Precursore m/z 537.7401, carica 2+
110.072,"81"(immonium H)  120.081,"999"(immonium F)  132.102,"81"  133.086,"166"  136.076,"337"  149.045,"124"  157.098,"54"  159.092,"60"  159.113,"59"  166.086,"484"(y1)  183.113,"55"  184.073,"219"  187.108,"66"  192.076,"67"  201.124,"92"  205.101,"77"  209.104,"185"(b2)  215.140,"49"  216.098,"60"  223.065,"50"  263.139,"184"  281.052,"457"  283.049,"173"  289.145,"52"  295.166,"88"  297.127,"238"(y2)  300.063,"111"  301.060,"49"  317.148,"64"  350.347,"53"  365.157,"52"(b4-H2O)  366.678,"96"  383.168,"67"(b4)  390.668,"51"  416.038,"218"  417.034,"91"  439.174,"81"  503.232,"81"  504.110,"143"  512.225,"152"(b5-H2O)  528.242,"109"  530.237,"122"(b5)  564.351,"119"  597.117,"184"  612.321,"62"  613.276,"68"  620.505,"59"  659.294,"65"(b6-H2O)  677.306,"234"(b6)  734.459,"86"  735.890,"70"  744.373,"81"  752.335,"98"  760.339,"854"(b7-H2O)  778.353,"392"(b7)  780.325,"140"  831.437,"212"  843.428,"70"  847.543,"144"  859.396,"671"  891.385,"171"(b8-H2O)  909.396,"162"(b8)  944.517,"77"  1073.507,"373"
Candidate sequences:
1. AHSSFFTMF - 0.99
PTMs: none
Elemental formula: C51H67N11O13S
Monoisotopic mass: 1073.4641 Da
Error: +1.5 ppm
Explained intensity: 41%
Source protein: Transmembrane protein with metallophosphoesterase domain (TMPPE, Q6ZT21)
Taxon: Homo sapiens
Measured neutral mass: 1073.466 Da
Residues the ladder does not order: A1-H2

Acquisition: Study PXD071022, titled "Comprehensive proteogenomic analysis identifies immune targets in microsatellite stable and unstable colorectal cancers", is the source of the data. The sample under study is from Homo sapiens. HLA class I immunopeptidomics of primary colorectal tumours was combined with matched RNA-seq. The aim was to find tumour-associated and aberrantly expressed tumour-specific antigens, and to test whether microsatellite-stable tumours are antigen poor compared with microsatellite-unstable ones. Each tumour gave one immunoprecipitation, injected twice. Recorded for this sample: material: primary tumor tissue (colon); clinical group: colorectal adenocarcinoma; extract: HLA class I peptides (W6/32 immunoprecipitation). Protease treatment was omitted before the peptides were measured. Note that the instrument was Orbitrap Ascend.